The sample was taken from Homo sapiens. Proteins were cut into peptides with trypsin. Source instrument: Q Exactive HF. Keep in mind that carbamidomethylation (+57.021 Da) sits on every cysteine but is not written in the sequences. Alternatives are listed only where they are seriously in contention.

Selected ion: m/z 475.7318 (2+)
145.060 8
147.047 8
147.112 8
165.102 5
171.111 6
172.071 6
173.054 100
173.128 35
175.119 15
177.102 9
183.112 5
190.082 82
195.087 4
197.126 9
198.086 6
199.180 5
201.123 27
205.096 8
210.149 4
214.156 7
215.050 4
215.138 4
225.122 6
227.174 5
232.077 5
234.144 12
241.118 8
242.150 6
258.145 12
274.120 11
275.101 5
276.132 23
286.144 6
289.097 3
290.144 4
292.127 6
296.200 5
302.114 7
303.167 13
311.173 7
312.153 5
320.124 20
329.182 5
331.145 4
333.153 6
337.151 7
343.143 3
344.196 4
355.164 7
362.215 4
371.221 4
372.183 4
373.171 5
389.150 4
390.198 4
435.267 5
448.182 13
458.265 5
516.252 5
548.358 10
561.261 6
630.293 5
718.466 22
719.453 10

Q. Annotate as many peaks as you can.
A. {"b2": 173.054, "y2": 190.082, "LS-CO internal": 173.128, "LS internal": 201.123, "FQ internal": 276.132, "b3": 320.124, "b4": 448.182, "y3": 303.167, "SLG internal": 258.145, "GF-CO internal": 177.102, "GF internal": 205.096, "a2": 145.060, "b3-H2O": 302.114, "QL-CO internal": 214.156, "QLS-H2O internal": 311.173, "y2-H2O": 172.071, "GFQ internal": 333.153, "QL internal": 242.150, "LG internal": 171.111, "y3-NH3": 286.144, "b5": 561.261, "a3": 292.127, "b6-H2O": 630.293, "QLS internal": 329.182, "LS-H2O internal": 183.112, "y4-NH3": 373.171, "y4-H2O": 372.183, "y4": 390.198}

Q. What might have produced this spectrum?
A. DGFQLSLGN 99%

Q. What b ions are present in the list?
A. b2, b3, b4 and b5.

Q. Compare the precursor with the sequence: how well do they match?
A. The theoretical m/z is 475.7325, which gives an error of -1.5 ppm.

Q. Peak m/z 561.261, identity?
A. m/z 561.261 is labelled b5, which refers to the first 5 residues (DGFQL), charge 1+.